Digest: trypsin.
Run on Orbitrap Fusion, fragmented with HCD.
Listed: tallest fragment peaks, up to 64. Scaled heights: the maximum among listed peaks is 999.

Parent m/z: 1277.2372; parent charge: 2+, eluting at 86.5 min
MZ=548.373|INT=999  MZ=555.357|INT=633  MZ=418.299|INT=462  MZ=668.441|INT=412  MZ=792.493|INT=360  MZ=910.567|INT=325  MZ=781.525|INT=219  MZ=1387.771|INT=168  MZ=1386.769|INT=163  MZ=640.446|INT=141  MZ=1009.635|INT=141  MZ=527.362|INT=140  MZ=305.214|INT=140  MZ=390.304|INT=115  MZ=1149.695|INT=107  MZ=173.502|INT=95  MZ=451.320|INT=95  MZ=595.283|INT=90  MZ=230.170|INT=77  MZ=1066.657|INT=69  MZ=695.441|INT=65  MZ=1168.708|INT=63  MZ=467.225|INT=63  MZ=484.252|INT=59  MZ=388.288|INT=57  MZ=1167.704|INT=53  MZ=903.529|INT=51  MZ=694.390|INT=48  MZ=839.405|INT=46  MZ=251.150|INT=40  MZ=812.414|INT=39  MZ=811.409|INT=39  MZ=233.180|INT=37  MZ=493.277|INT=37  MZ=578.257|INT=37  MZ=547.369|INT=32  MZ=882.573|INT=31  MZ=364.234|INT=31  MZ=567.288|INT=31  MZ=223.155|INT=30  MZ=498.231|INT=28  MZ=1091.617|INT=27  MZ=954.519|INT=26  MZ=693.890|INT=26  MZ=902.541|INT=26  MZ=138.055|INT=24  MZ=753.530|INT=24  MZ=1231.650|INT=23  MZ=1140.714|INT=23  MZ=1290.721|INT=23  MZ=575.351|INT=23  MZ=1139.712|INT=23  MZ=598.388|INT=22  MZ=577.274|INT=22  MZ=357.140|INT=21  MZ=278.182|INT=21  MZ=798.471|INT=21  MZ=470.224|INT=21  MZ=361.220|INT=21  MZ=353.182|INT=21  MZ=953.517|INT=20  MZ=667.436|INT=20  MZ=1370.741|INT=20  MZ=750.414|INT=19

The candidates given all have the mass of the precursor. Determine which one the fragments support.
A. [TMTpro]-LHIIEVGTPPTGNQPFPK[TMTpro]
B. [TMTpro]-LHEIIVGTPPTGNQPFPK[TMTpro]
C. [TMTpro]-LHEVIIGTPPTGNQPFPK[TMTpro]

Candidate A.

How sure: 99%
Identified fragments: y2 548.373, b2 555.357, b1 418.299, b3 668.441, y4 792.493, b5 910.567, b4 781.525, y10+i 1387.771, y10 1386.769, a3 640.446, b6 1009.635, a2 527.362, tag ion 305.214, a1 390.304, b8-H2O 1149.695, y1 451.320, int. PPTGNQ 595.283, b7 1066.657, y3 695.441, b8+i 1168.708, int. PPTGN 467.225, b8 1167.704, y5-NH3 903.529, int. HI 251.150, int. HIIE 493.277, a5 882.573, int. HII 364.234, int. HI-CO 223.155, int. PTGNQ 498.231, y7 1091.617, y10^2 693.890, a4 753.530, a8+i 1140.714, a8 1139.712, int. GTPP 353.182